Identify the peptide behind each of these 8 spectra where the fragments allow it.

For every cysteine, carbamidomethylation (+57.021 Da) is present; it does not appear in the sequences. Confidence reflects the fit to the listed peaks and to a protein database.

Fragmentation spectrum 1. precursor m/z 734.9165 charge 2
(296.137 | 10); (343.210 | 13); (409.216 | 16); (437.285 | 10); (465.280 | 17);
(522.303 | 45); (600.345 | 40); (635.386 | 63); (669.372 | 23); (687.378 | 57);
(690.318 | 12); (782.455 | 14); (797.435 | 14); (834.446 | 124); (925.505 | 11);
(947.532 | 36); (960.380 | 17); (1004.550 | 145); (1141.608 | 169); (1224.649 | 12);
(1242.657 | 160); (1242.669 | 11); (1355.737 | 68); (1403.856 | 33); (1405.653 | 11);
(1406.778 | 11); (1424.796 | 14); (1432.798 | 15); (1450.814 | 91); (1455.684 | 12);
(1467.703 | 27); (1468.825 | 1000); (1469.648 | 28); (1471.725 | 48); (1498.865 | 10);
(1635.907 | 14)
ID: ILTHGIFSGPAISR (confidence 99%)
Mods: none
Formula: C67H109N19O18
Precursor mass error: -0.9 ppm
Cleavage: one end was not made by the enzyme
Ions assigned:
600.345	y6
687.378	y7
834.446	y8
947.532	y9
1004.550	y10
1141.608	y11
1242.657	y12
1355.737	y13
465.280	b4
522.303	b5
635.386	b6
782.455	b7
669.372	y7-H2O
409.216	y8-NH3++
1224.649	y12-H2O
437.285	a4
1468.825	p
296.137	internal-THG

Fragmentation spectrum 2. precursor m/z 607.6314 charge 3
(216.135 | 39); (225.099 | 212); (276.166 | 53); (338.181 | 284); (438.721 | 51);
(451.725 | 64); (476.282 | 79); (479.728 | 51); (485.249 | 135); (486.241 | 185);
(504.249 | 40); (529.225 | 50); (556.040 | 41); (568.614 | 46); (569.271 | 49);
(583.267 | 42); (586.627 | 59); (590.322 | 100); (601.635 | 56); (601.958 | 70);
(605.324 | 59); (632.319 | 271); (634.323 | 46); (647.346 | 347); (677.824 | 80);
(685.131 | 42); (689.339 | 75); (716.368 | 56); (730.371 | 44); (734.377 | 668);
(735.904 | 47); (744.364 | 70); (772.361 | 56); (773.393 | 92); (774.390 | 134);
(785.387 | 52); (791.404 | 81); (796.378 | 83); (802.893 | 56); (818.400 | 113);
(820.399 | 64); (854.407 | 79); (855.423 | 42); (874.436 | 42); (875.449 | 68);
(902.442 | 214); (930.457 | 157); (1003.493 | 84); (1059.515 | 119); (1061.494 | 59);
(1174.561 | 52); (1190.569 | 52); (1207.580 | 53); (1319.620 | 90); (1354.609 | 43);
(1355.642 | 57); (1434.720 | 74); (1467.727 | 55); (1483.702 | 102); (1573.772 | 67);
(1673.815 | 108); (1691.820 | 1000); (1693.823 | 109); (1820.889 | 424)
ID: SHIFFWT(-18.01)WSGNSLTR (confidence 50%) or SHIFFWTWS(-18.01)GNSLTR (confidence 10%) or anything else (confidence 40%)
Ions assigned, assuming the first:
276.166	y2
476.282	y4
590.322	y5
647.346	y6
734.377	y7
1003.493	y9
1483.702	y12
225.099	b2
338.181	b3
485.249	b4
632.319	b5
818.400	b6
716.368	y7-H2O
902.442	y8-H2O
451.725	y8-H2O++
1319.620	y11-NH3
601.635	p-H2O+++
601.958	p-NH3+++
1820.889	p

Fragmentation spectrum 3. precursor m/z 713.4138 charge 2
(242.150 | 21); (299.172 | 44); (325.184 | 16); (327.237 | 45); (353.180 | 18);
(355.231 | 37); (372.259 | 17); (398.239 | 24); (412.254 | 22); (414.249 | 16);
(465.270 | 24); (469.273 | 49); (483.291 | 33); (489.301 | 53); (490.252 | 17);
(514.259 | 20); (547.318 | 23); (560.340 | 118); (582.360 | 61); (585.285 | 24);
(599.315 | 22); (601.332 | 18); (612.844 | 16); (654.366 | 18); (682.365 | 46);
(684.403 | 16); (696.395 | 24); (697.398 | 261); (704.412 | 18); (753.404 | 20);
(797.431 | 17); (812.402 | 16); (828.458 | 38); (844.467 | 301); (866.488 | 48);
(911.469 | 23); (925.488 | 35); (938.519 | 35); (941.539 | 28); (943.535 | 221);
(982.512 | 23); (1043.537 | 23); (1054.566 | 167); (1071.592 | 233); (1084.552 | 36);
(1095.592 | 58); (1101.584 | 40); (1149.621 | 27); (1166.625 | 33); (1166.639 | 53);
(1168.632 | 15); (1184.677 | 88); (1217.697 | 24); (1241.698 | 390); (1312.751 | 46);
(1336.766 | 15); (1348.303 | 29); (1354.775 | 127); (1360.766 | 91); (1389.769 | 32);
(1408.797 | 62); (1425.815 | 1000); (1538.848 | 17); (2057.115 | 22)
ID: ALGLQVFHAGTALK (confidence 99%)
Mods: none
Formula: C66H108N18O17
Precursor mass error: -0.7 ppm
Cleavage: one end was not made by the enzyme
Ions assigned:
489.301	y5
560.340	y6
697.398	y7
844.467	y8
943.535	y9
1071.592	y10
1184.677	y11
1241.698	y12
1354.775	y13
242.150	b3
355.231	b4
483.291	b5
582.360	b6
866.488	b8
1095.592	b11
1166.625	b12
1054.566	y10-NH3
612.844	y12-NH3++
1336.766	y13-H2O
327.237	a4
704.412	p-H2O++
1425.815	p
299.172	internal-GLQ
398.239	internal-GLQV
412.254	internal-LGLQ

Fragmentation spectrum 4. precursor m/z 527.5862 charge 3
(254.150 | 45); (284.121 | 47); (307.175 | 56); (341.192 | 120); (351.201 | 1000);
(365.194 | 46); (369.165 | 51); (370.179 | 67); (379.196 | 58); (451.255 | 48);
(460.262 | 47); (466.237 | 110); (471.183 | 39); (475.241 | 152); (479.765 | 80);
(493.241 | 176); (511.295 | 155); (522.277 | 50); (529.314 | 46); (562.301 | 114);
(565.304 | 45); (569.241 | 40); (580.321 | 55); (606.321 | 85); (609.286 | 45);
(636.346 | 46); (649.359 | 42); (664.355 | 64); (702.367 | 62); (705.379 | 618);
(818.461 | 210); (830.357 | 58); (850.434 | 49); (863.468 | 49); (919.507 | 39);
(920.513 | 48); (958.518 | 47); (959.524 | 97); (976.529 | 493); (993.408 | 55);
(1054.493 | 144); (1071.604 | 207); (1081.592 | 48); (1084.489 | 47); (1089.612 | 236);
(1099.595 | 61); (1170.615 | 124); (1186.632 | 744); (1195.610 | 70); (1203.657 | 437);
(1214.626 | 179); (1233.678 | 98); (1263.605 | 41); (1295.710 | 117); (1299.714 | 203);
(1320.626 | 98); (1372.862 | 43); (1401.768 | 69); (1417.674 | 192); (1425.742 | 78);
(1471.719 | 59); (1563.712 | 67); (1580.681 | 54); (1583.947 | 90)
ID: YPGHYNFNIYHR (confidence 65%) or anything else (confidence 35%)
Ions assigned:
475.241	y3
702.367	y5
1263.605	y9
1320.626	y10
1417.674	y11
993.408	b8

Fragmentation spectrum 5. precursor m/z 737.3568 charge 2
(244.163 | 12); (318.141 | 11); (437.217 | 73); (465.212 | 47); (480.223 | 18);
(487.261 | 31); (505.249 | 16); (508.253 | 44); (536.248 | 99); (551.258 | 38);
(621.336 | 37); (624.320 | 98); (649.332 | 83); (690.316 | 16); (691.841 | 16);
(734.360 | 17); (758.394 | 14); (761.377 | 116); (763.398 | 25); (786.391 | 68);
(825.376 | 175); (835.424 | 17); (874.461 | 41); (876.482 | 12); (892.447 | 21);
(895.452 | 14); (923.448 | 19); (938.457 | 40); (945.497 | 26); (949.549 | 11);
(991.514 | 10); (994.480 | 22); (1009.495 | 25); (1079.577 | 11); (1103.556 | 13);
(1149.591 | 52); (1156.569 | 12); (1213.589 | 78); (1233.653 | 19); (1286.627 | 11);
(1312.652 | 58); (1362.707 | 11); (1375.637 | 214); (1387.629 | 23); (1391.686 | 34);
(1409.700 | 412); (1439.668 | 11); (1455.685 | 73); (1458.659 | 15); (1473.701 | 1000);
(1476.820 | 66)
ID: PYGFAIHHAGM(+15.99)TR (confidence 99%)
Mods: oxidation on M11
Formula: C66H96N20O17S
Precursor mass error: +0.5 ppm
Cleavage: one end was not made by the enzyme
Ions assigned:
480.223	y4
551.258	y5
825.376	y7
938.457	y8
1009.495	y9
505.249	y9++
1156.569	y10
1213.589	y11
318.141	b3
465.212	b4
536.248	b5
649.332	b6
786.391	b7
923.448	b8
994.480	b9
487.261	y5-CH4SO
624.320	y6-CH4SO
761.377	y7-CH4SO
874.461	y8-CH4SO
945.497	y9-CH4SO
1149.591	y11-CH4SO
1312.652	y12-CH4SO
437.217	a4
508.253	a5
621.336	a6
758.394	a7
895.452	a8
1473.701	p

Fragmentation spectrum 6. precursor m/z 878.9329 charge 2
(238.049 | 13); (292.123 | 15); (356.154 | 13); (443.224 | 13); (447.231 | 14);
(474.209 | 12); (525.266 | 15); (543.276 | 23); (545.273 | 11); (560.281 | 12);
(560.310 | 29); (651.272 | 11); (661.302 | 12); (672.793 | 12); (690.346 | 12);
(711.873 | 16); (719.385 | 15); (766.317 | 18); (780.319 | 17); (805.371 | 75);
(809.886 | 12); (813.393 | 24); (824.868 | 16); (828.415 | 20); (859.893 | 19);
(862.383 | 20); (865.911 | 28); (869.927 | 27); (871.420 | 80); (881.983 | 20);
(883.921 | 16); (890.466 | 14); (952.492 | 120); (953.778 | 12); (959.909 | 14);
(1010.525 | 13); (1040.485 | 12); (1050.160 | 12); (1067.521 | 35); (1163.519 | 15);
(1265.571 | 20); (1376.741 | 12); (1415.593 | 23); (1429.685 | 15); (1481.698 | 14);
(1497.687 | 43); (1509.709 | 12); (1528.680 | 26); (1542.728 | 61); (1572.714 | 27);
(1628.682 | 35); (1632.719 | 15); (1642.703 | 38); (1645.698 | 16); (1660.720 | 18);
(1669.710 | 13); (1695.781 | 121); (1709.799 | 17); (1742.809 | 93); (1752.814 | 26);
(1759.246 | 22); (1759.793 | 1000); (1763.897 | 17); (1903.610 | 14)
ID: TLGGDVFDPHGTLSGGAR (confidence 90%)
Mods: none
Formula: C75H117N23O26
Precursor mass error: -1.6 ppm
Cleavage: one end was not made by the enzyme
Ions assigned:
447.231	y5
560.310	y6
952.492	y10
1067.521	y11
1542.728	y16
828.415	y17++
543.276	b6
690.346	b7
805.371	b8
525.266	b6-H2O
869.927	p-H2O++

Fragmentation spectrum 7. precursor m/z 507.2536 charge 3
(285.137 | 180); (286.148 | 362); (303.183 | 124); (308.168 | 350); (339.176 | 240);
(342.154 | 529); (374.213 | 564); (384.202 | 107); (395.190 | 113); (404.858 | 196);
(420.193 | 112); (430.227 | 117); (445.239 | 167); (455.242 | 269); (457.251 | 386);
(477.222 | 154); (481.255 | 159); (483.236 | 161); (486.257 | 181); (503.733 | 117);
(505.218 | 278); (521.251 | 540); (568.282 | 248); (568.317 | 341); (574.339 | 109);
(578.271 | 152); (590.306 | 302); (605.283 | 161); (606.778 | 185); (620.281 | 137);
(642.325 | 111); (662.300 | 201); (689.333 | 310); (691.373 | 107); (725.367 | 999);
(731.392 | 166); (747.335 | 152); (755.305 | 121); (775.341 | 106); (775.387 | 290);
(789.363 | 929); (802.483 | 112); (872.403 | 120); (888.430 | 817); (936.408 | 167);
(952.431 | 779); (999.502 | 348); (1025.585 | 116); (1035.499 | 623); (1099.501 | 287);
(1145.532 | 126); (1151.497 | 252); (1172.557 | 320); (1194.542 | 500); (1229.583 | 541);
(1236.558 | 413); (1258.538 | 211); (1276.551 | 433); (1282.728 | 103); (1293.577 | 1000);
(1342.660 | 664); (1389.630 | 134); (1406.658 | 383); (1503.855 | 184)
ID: IIGHFYAS(-18.01)QM(+15.99)AQR (confidence 85%) or anything else (confidence 15%)
Mods: dehydration on S8 and oxidation on M10
Formula: C68H102N20O18S
Precursor mass error: -0.8 ppm
Ions assigned:
303.183	y2
374.213	y3
521.251	y4
789.363	y7
395.190	y7++
952.431	y8
1099.501	y9
1236.558	y10
1293.577	y11
1406.658	y12
568.317	b5
731.392	b6
999.502	b9
286.148	y2-NH3
457.251	y4-CH4SO
725.367	y7-CH4SO
888.430	y8-CH4SO
1035.499	y9-CH4SO
1172.557	y10-CH4SO
1229.583	y11-CH4SO
1276.551	y11-NH3
1342.660	y12-CH4SO
1389.630	y12-NH3
342.154	internal-GHF
455.242	internal-IGHF
505.218	internal-GHFY

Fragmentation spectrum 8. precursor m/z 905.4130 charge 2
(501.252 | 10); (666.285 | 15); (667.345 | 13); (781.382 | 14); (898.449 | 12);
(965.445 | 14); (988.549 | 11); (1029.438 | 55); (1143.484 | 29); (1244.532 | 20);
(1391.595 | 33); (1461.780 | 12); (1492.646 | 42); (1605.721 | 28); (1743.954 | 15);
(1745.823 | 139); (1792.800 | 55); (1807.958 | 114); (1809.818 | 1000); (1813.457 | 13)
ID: GFITFTNPEHASDAM(+15.99)R (confidence 90%)
Mods: oxidation on M15
Formula: C78H116N22O26S
Precursor mass error: -2.1 ppm
Cleavage: one end was not made by the enzyme
Ions assigned:
666.285	y6
1029.438	y9
1143.484	y10
1244.532	y11
1391.595	y12
1492.646	y13
1605.721	y14
667.345	b6
781.382	b7
965.445	y9-CH4SO
1809.818	p

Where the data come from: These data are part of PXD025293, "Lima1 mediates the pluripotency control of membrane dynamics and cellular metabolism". Taxon: Mus musculus. Proximity-biotinylated lysates (1 mg) digested with LysC/trypsin; biotinylated peptides enriched with anti-biotin antibody beads; C18 Stage tips; nanoElute C18 90 min gradient; timsTOF Pro positive mode PASEF. The proteins had been digested by trypsin. What were the spectra measured on? timsTOF Pro. Note that fragments of known charge are reported as if singly charged.